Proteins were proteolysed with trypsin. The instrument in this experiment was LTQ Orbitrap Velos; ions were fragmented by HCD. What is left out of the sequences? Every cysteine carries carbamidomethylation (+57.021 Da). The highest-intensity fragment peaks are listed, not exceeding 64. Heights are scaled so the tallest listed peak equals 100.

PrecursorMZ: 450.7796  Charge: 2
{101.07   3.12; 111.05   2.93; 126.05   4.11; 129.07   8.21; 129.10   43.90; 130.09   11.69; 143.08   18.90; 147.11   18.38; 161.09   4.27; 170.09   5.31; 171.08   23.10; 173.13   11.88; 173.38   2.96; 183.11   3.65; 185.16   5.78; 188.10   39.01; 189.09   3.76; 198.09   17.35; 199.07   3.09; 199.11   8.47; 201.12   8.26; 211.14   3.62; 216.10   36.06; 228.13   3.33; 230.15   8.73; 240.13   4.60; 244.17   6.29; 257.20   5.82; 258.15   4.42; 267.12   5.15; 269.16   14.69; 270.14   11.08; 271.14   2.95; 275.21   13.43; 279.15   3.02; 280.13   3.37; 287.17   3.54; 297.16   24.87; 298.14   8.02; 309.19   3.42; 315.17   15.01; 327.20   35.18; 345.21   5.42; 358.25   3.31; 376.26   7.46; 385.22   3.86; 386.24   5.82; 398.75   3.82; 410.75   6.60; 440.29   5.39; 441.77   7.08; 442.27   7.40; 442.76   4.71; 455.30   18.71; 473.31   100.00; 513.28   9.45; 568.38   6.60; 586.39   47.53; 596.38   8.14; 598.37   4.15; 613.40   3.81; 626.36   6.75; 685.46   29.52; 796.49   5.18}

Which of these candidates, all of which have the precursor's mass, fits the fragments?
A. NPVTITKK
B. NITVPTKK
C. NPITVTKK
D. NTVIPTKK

D fits best.

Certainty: very high
Fragment assignments:
- y1-H2O, 129.10
- y1-NH3, 130.09
- y1, 147.11
- internal TV-CO, 173.13
- internal TV-H2O, 183.11
- a2, 188.10
- b2-H2O, 198.09
- b2-NH3, 199.07
- internal PT, 199.11
- internal TV, 201.12
- internal IP, 211.14
- b2, 216.10
- internal TK, 230.15
- y2-H2O, 257.20
- y2, 275.21
- a3, 287.17
- b3-H2O, 297.16
- b3-NH3, 298.14
- internal PTK-H2O, 309.19
- b3, 315.17
- internal PTK, 327.20
- y3-H2O, 358.25
- y3, 376.26
- internal IPTK, 440.29
- precursor-H2O²⁺, 441.77
- precursor-NH3²⁺, 442.27
- y4-H2O, 455.30
- y4, 473.31
- y5-H2O, 568.38
- y5, 586.39
- y6, 685.46